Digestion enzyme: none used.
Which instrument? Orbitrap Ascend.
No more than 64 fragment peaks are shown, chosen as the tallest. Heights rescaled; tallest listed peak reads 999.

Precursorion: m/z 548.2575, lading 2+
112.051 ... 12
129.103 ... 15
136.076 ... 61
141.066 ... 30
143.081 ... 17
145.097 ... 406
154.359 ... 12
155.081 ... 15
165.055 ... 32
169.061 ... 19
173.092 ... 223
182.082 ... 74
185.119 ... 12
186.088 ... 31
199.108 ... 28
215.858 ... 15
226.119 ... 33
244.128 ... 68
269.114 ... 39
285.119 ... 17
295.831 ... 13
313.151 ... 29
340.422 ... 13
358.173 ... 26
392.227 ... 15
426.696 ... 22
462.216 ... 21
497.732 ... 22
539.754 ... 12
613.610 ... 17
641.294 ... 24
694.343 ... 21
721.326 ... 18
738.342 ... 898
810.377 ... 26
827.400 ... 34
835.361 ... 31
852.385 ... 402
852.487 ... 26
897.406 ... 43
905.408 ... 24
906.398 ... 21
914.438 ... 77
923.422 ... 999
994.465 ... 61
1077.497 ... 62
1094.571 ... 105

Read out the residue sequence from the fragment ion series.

The precursor, m/z 548.2575 with charge state 2+, has neutral mass 1094.500 Da.

y series, read from the C-terminus, beginning at water plus a proton (19.018):
y1 182.082: +163.064 = Y
y2 269.114: +87.032 = S
y ion 641.294: +372.180 = an unread stretch
y ion 738.342: +97.048 = P
y ion 852.385: +114.043 = N
y ion 923.422: +71.037 = A
y ion 994.465: +71.043 = A
What remains between the final y ion and the whole peptide (MH+)? 101.04 = T

b series, read from the N-terminus, beginning at a proton (1.007):
b2 173.092: +172.085 = a gap that fits A + T (order open)
b3 244.128: +71.036 = A
b4 358.173: +114.045 = N
b ion 827.400: +469.227 = an unread stretch
b ion 914.438: +87.038 = S
How far from the last b ion to MH+ minus water? 163.06 = Y

These steps get as far as TAANP[372.180]SY, leaving the gaps open.

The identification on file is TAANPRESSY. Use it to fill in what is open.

372.180 = RES (calculated 372.176)
Peptide mass: 1094.499 Da (calculated).

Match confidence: very high, 99%
Annotation: [(136.076, "imm. Y"), (143.081, "int(AA)"), (145.097, "a2"), (155.081, "b2-H2O"), (173.092, "b2"), (182.082, "y1"), (186.088, "int(AN)"), (226.119, "b3-H2O"), (244.128, "b3"), (269.114, "y2"), (358.173, "b4"), (426.696, "y7^2"), (462.216, "y8^2"), (497.732, "y9^2"), (641.294, "y5"), (738.342, "y6"), (810.377, "b8-NH3"), (827.400, "b8"), (835.361, "y7-NH3"), (852.385, "y7"), (897.406, "b9-NH3"), (905.408, "y8-H2O"), (906.398, "y8-NH3"), (914.438, "b9"), (923.422, "y8"), (994.465, "y9")]